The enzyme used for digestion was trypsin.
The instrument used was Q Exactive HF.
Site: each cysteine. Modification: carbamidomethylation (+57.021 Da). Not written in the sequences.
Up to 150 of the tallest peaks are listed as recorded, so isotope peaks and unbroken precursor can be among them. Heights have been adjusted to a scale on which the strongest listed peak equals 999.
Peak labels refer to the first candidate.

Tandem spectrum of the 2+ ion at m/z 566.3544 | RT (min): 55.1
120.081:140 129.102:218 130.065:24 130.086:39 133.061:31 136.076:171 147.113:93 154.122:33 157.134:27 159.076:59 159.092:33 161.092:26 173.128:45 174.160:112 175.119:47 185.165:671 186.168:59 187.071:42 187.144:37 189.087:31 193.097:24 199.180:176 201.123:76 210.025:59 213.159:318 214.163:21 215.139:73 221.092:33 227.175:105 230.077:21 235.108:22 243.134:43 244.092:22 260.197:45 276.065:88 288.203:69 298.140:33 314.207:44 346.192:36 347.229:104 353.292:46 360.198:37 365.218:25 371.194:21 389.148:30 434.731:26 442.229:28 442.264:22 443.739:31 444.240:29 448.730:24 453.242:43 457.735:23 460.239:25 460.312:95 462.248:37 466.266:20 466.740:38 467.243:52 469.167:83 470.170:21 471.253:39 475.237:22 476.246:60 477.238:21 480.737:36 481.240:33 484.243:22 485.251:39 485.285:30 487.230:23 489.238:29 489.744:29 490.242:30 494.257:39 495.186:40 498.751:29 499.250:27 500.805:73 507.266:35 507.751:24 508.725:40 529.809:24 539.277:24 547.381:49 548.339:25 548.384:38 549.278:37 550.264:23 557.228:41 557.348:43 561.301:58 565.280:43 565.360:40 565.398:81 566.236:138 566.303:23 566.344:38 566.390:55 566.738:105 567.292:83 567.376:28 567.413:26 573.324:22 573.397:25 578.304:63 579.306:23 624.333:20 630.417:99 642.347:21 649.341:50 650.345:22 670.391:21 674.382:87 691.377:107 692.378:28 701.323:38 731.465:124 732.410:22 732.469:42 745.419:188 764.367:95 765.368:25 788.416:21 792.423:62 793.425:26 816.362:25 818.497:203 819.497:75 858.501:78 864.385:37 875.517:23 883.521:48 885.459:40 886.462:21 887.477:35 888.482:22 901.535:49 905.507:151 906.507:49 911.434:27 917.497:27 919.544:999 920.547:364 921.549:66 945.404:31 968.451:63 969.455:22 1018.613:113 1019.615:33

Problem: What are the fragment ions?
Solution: 919.544 y9 | 185.165 a2 | 920.547 y9 isotope | 213.159 b2 | 129.102 y1-18 | 818.497 y8 | 199.180 internal IL-28 | 731.465 y7 | 1018.613 y10 | 227.175 internal IL | 347.229 y3 | 630.417 y6 | 460.312 y4 | 147.113 y1 | 201.123 internal VT | 819.497 y8 isotope | 500.805 y10-18^2+ | 921.549 y9 2nd isotope | 186.168 a2 isotope | 159.076 internal TG | 901.535 y9-18 | 260.197 y2 | 173.128 internal VT-28 | 314.207 b3 | 557.348 prec-18^2+ | 732.469 y7 isotope | 130.086 y1-17 | 1019.615 y10 isotope | 189.087 internal TS | 161.092 internal TS-28 | 573.397 y5 | 214.163 b2 isotope

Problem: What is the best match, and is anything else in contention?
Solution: IVTSTGILSLK
Estimated probability: 99%
Probably mixed in: DCIAIASDLR/2 at m/z 567.28, with 175.119 y1 | 276.065 b2 | 288.203 y2 | 389.148 b3 | 561.301 y5 | 674.382 y6 | 745.419 y7 | 858.501 y8